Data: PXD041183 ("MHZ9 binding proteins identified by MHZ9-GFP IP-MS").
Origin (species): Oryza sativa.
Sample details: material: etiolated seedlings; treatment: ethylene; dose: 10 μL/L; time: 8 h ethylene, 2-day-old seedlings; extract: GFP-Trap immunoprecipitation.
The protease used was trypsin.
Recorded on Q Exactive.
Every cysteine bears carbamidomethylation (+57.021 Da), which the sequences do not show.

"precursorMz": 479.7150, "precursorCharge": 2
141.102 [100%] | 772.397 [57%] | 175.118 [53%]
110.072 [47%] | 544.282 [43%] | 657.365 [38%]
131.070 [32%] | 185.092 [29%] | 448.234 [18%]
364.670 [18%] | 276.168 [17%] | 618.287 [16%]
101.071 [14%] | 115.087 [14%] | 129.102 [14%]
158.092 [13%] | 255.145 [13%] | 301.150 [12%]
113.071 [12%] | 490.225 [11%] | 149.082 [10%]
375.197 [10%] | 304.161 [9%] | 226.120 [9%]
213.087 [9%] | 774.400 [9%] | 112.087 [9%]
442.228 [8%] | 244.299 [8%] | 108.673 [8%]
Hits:
- DPQQDAER [near certain]
Calculated mass: 957.4152 Da | Error: +0.3 ppm | Backbone bonds with an ion: 6 of 7 | Order not fixed by the main ion series: D1-P2
Fragment ions:
101.071 imm(Q)
112.087 imm(R-NH3)
158.092 y1-NH3
175.118 y1
185.092 a2
213.087 b2
304.161 y2
364.670 y6-H2O^2+
375.197 y3
490.225 y4
618.287 y5